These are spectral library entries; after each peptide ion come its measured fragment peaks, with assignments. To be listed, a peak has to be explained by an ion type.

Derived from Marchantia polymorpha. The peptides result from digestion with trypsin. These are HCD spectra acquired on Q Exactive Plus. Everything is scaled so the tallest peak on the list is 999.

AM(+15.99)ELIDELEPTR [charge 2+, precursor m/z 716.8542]
102.055	106	imm E
104.053	95	imm M
155.081	150	b2-CH4SO
158.092	510	y1-NH3
175.118	379	y1
219.079	570	b2
284.123	182	b3-CH4SO
348.121	731	b3
356.192	145	y3-NH3
373.219	628	y3
390.168	104	internal M(+15.99)EL
397.207	135	b4-CH4SO
433.209	116	a4
461.203	369	b4
502.260	277	y4
615.339	234	y5
684.853	115	prec-CH4SO++
744.387	394	y6
859.412	999	y7
972.496	949	y8
1085.584	376	y9
1214.628	665	y10
P(correct): 0.99

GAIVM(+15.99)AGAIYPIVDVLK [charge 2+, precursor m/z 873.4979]
129.102	196	y1-H2O
136.075	276	imm Y
147.112	266	y1
219.080	150	internal M(+15.99)A
242.149	987	b3
247.113	249	internal VM(+15.99)
276.101	115	internal M(+15.99)AG
313.222	154	a4
318.147	102	internal VM(+15.99)A
341.217	265	b4
347.138	220	internal M(+15.99)AGA
375.170	154	internal VM(+15.99)AG
425.238	167	internal PIVD
474.291	184	y4
488.253	199	b5
495.292	181	b6-CH4SO
524.307	98	internal PIVDV
531.292	121	a6
559.289	260	b6
573.359	159	y5
687.350	266	b8
783.494	877	y7
800.438	186	b9
946.559	941	y8
1059.643	605	y9
1130.685	242	y10
1187.703	999	y11
1258.738	738	y12
1341.769	190	y13-CH4SO
1405.777	437	y13
P(correct): 0.99

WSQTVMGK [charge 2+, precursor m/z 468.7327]
101.071	64	imm Q
104.053	44	imm M
129.102	142	y1-H2O
130.086	51	y1-NH3
147.112	95	y1
159.091	999	imm W
173.128	27	internal TV-CO
186.123	73	y2-H2O
187.107	35	y2-NH3
201.123	34	internal TV
204.134	352	y2
216.097	36	internal SQ
246.123	57	a2
274.118	73	b2
323.172	27	y6-H2O++
329.180	21	internal QTV
335.174	370	y3
385.149	61	b3-NH3
416.212	39	internal SQTV
434.243	98	y4
460.219	171	prec-NH3++
486.198	80	b4-NH3
535.290	200	y5
645.337	57	y6-H2O
646.321	119	y6-NH3
663.347	134	y6
732.370	38	y7-H2O
750.379	461	y7
P(correct): 0.99

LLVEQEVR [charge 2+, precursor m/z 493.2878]
101.071	21	imm Q
102.055	16	imm E
158.092	14	y1-NH3
175.118	114	y1
185.164	114	internal LV-CO
199.180	713	a2
201.123	76	internal VE-CO
213.159	49	internal LV
227.175	433	b2
229.118	60	internal VE
258.108	23	internal EQ
274.186	122	y2
326.243	19	b3
357.177	16	internal VEQ
380.200	29	y6++
403.229	42	y3
486.219	13	internal VEQE
514.260	25	y4-NH3
531.288	248	y4
642.318	56	y5-H2O
660.329	461	y5
742.371	27	y6-NH3
759.397	999	y6
872.482	163	y7
P(correct): 0.99

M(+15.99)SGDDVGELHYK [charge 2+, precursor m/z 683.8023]
110.071	186	imm H
129.102	699	y1-H2O
130.086	149	y1-NH3
136.076	90	imm Y
147.113	414	y1
171.076	536	b2-CH4SO
207.080	369	a2
235.074	642	b2
301.128	96	internal HY
310.176	439	y2
407.123	162	b4
437.213	119	internal GELH
447.235	402	y3
504.138	87	b5-H2O
522.150	182	b5
560.319	244	y4
651.800	117	prec-CH4SO++
672.337	79	y5-NH3
674.789	119	prec-H2O++
746.382	999	y6
845.452	379	y7
960.477	266	y8
1075.498	130	y9
1132.528	437	y10
1219.558	235	y11
P(correct): 0.99

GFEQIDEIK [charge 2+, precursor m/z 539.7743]
101.071	24	imm Q
102.055	91	imm E
120.081	692	imm F
129.102	107	y1-H2O
130.086	118	y1-NH3
147.112	229	y1
177.102	999	a2
201.123	93	internal ID-CO
205.097	333	b2
229.116	51	internal ID
240.097	130	internal EQ-H2O
245.076	74	internal DE
249.122	67	internal FE-CO
258.107	68	internal EQ
260.196	140	y2
277.118	48	internal FE
334.136	37	b3
358.160	81	internal IDE
371.229	49	y3-H2O
389.239	57	y3
504.265	237	y4
617.348	220	y5
727.400	45	y6-H2O
728.382	99	y6-NH3
745.405	154	y6
856.436	90	y7-H2O
874.449	257	y7
P(correct): 0.99